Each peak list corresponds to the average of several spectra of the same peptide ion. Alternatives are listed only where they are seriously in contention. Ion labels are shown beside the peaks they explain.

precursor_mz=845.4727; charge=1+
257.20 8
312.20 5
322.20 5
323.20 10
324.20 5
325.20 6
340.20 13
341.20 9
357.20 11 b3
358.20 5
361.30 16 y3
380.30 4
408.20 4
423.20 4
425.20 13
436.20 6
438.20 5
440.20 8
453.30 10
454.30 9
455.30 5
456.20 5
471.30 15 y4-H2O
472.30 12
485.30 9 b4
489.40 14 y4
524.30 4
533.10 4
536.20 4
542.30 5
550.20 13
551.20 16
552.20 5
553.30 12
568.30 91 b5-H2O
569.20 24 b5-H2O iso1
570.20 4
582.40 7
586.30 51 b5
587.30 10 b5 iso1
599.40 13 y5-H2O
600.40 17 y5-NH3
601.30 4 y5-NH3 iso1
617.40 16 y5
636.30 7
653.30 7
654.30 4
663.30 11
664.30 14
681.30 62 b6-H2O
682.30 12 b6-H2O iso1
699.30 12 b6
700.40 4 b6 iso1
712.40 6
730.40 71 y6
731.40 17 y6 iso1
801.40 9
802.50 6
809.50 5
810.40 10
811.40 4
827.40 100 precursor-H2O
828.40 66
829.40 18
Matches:
1. DIQQTIK (prob. 0.99)
Mods: none | Elemental formula: C36H64N10O13 | Calculated mass: 844.4654 Da | From protein: D-tagatose-1,6-bisphosphate aldolase subunit GatY (gatY, P0C8J6) | Location: 217-223 | Residues whose order the peaks leave open: none

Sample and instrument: Origin (species): Escherichia coli. Fragmentation | CID. Fragments were measured at unit resolution, so match them within 0.5 m/z.